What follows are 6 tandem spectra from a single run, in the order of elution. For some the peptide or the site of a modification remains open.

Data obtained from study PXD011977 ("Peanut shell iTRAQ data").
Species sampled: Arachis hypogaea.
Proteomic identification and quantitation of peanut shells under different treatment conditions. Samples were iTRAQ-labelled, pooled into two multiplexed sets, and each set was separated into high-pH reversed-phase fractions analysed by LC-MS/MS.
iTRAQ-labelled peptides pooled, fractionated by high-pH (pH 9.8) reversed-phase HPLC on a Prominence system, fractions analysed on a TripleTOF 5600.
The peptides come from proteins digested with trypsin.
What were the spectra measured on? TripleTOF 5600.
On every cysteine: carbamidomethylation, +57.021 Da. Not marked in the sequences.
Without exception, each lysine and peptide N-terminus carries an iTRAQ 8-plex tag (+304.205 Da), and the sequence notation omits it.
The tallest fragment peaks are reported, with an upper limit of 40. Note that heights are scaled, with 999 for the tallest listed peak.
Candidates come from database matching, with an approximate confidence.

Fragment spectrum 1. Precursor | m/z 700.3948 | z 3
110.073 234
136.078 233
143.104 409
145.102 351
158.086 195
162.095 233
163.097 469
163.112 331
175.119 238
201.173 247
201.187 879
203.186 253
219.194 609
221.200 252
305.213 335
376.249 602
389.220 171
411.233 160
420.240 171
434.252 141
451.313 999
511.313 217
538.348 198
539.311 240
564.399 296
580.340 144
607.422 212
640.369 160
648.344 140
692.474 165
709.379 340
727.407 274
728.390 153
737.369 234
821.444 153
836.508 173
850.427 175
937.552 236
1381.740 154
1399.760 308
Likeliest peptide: AYTSPIASPNTQLK
Certainty: 75%
Also possible: another sequence or form [25%]
Observed mass: 2098.163 Da
Labelled peaks: 451.313 -> y1 | 376.249 -> b1 | 709.379 -> b4-18 | 305.213 -> intact tag | 564.399 -> y2 | 727.407 -> b4 | 539.311 -> b2 | 136.078 -> Y immonium | 511.313 -> a2 | 692.474 -> y3 | 640.369 -> b3

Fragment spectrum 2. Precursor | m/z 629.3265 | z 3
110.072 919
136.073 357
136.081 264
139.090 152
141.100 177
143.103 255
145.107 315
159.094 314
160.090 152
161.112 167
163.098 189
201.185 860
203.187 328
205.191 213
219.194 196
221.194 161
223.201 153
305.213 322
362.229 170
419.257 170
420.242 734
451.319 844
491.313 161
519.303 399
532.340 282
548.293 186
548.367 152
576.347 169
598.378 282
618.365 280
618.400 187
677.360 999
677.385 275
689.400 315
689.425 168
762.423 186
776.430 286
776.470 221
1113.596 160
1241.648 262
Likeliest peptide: DVVAWHTQQQASIV
Certainty: 60%
Also possible: another sequence or form [40%]
Observed mass: 1884.958 Da
Labelled peaks: 110.072 -> H immonium | 420.242 -> b1 | 519.303 -> b2 | 305.213 -> intact tag | 159.094 -> W immonium | 618.365 -> b3 | 1241.648 -> b8 | 548.293 -> b7-18^2 | 689.425 -> b4 | 491.313 -> a2 | 1113.596 -> b7

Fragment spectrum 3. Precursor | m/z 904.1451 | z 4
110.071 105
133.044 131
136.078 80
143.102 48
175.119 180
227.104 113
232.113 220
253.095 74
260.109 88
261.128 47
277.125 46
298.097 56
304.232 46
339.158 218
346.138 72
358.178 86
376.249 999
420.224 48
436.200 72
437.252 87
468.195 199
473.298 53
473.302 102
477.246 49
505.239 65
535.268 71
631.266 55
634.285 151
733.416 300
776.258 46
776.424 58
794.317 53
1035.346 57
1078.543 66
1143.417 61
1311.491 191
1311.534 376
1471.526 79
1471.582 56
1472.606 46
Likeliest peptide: APPYFECVCVDTFDHCPASCNSCVCTR
Certainty: 90%
Observed mass: 3612.551 Da
Labelled peaks: 376.249 -> b1 | 1311.534 -> y11 | 733.416 -> b4 | 232.113 -> int. CV-28 | 175.119 -> y1 | 634.285 -> int. PPYFE | 133.044 -> C(cam) immonium | 110.071 -> H immonium | 473.302 -> b2 | 260.109 -> int. CV | 358.178 -> int. PPY | 136.078 -> Y immonium | 253.095 -> int. DH | 436.200 -> y3 | 535.268 -> y4 | 1143.417 -> y9 | 1471.582 -> y12 | 298.097 -> int. HC | 794.317 -> int. PPYFEC

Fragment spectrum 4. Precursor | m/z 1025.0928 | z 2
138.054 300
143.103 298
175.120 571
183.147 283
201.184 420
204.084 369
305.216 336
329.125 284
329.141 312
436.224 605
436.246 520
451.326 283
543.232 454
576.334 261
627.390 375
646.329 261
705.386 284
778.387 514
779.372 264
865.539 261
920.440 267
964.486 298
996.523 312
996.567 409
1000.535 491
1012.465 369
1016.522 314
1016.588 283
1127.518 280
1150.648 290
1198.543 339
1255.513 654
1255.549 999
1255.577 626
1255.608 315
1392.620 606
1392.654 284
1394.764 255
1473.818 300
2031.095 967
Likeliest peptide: RDEFEQLSLPILER
Certainty: 90%
Observed mass: 2048.171 Da
Labelled peaks: 175.120 -> y1 | 627.390 -> y5 | 305.216 -> intact tag | 1473.818 -> y12 | 964.486 -> b5-17 | 705.386 -> b3 | 576.334 -> b2 | 646.329 -> b8-18^2

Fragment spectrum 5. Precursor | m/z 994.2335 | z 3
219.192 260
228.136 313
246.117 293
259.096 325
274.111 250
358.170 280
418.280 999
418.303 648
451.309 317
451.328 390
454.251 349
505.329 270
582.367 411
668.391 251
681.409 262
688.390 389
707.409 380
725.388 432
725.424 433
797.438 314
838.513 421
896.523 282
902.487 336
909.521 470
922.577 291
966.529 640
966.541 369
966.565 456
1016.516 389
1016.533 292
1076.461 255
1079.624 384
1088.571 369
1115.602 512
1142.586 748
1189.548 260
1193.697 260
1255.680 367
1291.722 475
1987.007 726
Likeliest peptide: TVTTSYNALFLGSANTLLQVMK
Certainty: 60%
Also possible: another sequence or form [40%]
Observed mass: 2979.679 Da
Labelled peaks: 1142.586 -> b8 | 582.367 -> y2 | 1255.680 -> b9 | 922.577 -> y5 | 505.329 -> b2

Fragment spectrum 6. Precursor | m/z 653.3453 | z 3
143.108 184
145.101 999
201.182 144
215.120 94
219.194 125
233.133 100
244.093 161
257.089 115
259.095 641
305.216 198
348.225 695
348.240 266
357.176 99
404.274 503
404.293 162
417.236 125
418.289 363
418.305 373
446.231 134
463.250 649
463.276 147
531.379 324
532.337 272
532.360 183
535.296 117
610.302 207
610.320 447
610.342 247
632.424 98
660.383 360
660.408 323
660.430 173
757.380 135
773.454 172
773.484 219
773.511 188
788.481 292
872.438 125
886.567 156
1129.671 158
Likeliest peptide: unidentified
Observed mass: 1957.014 Da